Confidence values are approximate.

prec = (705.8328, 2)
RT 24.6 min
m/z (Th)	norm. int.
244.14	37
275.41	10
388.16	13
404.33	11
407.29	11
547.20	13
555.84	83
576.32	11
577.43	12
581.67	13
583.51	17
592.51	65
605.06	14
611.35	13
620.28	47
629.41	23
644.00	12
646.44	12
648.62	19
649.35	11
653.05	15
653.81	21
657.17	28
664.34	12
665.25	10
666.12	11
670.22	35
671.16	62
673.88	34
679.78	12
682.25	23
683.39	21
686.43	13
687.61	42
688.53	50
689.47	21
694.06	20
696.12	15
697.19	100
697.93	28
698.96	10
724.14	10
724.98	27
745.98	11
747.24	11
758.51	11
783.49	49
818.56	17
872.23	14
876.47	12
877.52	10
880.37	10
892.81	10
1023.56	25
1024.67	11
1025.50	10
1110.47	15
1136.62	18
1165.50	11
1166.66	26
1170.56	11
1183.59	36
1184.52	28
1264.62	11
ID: NIC(+57.02)FEVEDEKK
Match confidence: confident, 99%
Modified residues: carbamidomethylation on C3 | Molecular formula: C60H95N15O22S | Calculated monoisotopic mass: 1409.6497 Da | Share of listed intensity explained: 26% | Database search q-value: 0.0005 | Precursor neutral mass: 1409.651 Da | Residues whose order the peaks leave open: N1-I2, V6-D8
Peak annotations: 275.41 = y2; 404.33 = y3; 747.24 = y6; 876.47 = y7; 1023.56 = y8; 1183.59 = y9; 592.51 = y9 2+; 388.16 = b3; 664.34 = b5; 1136.62 = b9; 1264.62 = b10; 646.44 = b5-H2O; 697.19 = prec-H2O 2+; 1024.67 = y8 13C; 1184.52 = y9 13C

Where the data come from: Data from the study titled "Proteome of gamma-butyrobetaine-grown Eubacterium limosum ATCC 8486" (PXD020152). The biological source of the sample is Eubacterium limosum. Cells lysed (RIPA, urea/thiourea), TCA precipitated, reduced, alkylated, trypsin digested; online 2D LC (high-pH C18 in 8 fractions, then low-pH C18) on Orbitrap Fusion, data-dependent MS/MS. Experimental condition: strain: ATCC 8486; genome: CP019962.1; material: cells; treatment: gamma-butyrobetaine as growth substrate; dose: 50 mM; medium: defined anaerobic low salt medium. Enzyme: trypsin. The experiment used Orbitrap Fusion as its mass spectrometer. Fragment m/z values are accurate only to about 0.5.